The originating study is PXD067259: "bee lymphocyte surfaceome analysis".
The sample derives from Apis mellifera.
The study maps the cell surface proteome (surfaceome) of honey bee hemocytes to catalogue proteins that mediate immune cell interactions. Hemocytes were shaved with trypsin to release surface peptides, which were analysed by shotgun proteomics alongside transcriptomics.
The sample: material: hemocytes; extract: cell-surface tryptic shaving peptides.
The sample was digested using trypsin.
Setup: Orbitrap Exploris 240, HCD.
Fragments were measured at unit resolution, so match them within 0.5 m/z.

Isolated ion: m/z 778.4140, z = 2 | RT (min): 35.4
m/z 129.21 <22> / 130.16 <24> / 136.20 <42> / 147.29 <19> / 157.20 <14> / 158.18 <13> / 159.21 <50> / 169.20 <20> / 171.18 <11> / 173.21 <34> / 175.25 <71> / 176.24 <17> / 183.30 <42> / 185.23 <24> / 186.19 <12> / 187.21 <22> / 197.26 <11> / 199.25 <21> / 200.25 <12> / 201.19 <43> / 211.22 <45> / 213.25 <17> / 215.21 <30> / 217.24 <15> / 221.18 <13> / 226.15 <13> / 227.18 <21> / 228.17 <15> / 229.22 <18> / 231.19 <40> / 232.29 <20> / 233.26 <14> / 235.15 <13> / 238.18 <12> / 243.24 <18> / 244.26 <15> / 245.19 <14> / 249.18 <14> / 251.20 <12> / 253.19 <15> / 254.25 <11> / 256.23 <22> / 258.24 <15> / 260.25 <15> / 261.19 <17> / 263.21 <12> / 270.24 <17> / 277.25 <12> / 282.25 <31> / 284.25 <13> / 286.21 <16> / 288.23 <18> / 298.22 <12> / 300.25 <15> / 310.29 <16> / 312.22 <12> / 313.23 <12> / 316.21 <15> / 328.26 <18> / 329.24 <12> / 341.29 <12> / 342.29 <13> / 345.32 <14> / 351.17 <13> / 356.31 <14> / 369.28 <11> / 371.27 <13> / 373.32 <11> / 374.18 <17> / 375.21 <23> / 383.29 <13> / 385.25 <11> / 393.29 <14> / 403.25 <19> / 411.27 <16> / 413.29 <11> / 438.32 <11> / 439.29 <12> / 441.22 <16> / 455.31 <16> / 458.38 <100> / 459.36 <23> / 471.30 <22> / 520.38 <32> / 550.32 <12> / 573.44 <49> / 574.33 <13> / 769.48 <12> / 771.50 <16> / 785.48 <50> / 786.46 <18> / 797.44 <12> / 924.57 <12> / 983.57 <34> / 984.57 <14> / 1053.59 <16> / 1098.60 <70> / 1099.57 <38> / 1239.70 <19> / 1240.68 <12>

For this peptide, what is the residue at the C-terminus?
R (arginine).

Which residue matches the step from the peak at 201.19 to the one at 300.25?
Gap 99.06: valine (V), residue mass 99.07.

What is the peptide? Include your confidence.
ISVWERPDDLIGR - 99%

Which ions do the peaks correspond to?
{"157.20": "y1-H2O", "159.21": "immonium W", "173.21": "a2", "175.25": "y1", "201.19": "b2", "215.21": "y2-NH3", "282.25": "b3-H2O", "300.25": "b3", "328.26": "y3-NH3", "345.32": "y3", "393.29": "y7++", "458.38": "y4", "459.36": "y4 isotope", "471.30": "y8++", "573.44": "y5", "574.33": "y5 isotope", "769.48": "prec-H2O++", "771.50": "b6", "785.48": "y7", "786.46": "y7 isotope", "924.57": "y8-NH3", "983.57": "b8", "984.57": "b8 isotope", "1053.59": "y9-NH3", "1098.60": "b9", "1099.57": "b9 isotope", "1239.70": "y10-NH3", "1240.68": "y10-NH3 isotope"}

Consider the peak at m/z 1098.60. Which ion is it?
m/z 1098.60, ion b9, the first 9 residues (ISVWERPDD), charge 1+.

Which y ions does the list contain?
y1, y3, y4, y5, y7 and y8.